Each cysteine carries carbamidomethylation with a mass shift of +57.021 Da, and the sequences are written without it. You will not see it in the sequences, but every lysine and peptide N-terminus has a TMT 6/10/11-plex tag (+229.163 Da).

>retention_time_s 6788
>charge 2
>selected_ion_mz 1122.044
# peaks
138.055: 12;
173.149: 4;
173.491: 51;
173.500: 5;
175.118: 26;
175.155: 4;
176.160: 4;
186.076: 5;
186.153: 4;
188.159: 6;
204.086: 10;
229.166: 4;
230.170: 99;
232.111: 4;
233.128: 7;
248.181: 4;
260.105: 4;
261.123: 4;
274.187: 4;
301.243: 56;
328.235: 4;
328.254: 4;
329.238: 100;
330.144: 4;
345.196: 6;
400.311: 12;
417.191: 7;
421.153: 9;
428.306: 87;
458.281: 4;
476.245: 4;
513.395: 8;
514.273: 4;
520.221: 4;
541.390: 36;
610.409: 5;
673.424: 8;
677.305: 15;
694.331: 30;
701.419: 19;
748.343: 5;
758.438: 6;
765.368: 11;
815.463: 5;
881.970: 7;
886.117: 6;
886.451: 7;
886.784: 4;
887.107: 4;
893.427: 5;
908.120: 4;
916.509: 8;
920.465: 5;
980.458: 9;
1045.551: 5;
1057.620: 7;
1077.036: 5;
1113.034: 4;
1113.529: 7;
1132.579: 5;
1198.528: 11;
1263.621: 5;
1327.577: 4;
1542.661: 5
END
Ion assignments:
* 175.118 = y1
* 230.170 = tag ion
* 232.111 = int. CV-CO
* 233.128 = int. PY-CO
* 260.105 = int. CV
* 261.123 = int. PY
* 274.187 = y2
* 301.243 = a1
* 329.238 = b1
* 400.311 = a2
* 417.191 = y3-NH3
* 421.153 = int. PYC
* 428.306 = b2
* 513.395 = a3
* 520.221 = int. PYCV
* 541.390 = b3
* 673.424 = a4
* 677.305 = y5-NH3
* 694.331 = y5
* 701.419 = b4
* 748.343 = y6-NH3
* 758.438 = b5
* 765.368 = y6
* 815.463 = b6
* 893.427 = y7
* 916.509 = b7
* 980.458 = y8
* 1045.551 = b8
* 1113.034 = p-H2O^2
* 1113.529 = p-NH3^2
* 1132.579 = b9
* 1198.528 = y10
* 1263.621 = b10
* 1327.577 = y11
* 1542.661 = y14
Leading candidate: VVLCGGTESMSQAPYCVR (99%)
PTMs: only the fixed ones; Share of listed intensity explained: 76%; Protein's organism: Sus scrofa; Observed mass: 2242.073 Da; Order taken from the database: P14-C16

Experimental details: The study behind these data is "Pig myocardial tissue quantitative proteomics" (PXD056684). Derived from Sus scrofa domesticus. Experimental condition: strain: Large White; material: myocardial tissue. Enzymatic digestion was performed using trypsin. How were the spectra acquired? On Orbitrap Fusion, using HCD.